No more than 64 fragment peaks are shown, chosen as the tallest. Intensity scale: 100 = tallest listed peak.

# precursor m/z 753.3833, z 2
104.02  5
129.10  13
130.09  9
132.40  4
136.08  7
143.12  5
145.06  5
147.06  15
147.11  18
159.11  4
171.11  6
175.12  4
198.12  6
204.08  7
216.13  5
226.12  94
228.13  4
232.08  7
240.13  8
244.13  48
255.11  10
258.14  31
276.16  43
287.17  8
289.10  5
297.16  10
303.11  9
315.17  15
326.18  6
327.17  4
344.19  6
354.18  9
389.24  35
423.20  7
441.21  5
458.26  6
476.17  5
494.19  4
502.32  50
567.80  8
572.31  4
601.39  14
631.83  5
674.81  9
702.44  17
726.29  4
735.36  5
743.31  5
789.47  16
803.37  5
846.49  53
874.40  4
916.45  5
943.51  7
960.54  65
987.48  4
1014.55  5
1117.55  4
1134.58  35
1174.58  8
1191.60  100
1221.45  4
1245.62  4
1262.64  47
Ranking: {"GSVAGC[+71.0371]NGSTVLIEK": "90%"}
Molecular formula: C62H108N18O23S
Calculated mass: 1504.7555 Da
Protein match: Large ribosomal subunit protein uL3 (rplC, D8E061)
Order not fixed by the main ion series: G1-S2
Matched peaks: 147.11 y1; 276.16 y2; 389.24 y3; 502.32 y4; 601.39 y5; 702.44 y6; 789.47 y7; 846.49 y8; 960.54 y9; 1134.58 y10; 567.80 y10²⁺; 1191.60 y11; 1262.64 y12; 631.83 y12²⁺; 145.06 b2; 244.13 b3; 315.17 b4; 129.10 y1-H2O; 130.09 y1-NH3; 258.14 y2-H2O; 943.51 y9-NH3; 1174.58 y11-NH3; 1245.62 y12-NH3; 226.12 b3-H2O; 297.16 b4-H2O; 354.18 b5-H2O; 216.13 a3; 287.17 a4; 143.12 int(VA-CO); 171.11 int(VA); 204.08 int(GC[+71.0371]-CO); 228.13 int(VAG); 232.08 int(GC[+71.0371]); 289.10 int(C[+71.0371]N); 303.11 int(AGC[+71.0371])

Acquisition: The sample was sourced from Segatella baroniae B14. Sample details: strain: B14; material: cells; medium: M2-B. Enzymatic digestion was performed using trypsin. Precursors were fragmented using HCD; instrument: Q Exactive HF.